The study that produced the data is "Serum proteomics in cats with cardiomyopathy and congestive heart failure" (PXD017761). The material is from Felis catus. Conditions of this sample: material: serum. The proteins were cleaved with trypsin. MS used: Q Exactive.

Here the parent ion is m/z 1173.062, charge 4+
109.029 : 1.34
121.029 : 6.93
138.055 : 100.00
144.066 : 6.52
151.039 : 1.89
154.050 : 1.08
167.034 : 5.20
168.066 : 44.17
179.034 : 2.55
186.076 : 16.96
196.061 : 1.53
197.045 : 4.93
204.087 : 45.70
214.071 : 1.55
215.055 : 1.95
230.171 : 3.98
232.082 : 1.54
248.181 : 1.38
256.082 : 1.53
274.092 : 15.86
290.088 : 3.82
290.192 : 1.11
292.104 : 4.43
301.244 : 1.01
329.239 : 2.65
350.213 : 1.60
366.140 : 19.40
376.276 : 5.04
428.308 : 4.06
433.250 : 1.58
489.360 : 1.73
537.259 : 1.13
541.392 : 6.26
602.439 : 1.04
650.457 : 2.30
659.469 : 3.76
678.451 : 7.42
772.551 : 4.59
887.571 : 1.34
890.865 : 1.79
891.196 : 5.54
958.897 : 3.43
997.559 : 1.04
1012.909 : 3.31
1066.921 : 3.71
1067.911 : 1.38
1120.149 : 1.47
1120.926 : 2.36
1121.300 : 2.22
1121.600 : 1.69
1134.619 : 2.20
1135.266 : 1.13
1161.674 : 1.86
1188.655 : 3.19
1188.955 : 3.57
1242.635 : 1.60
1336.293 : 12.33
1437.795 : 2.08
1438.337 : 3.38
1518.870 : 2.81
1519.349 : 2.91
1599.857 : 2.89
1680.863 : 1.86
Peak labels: none made
Match: unidentified
Measured neutral mass: 4688.219 Da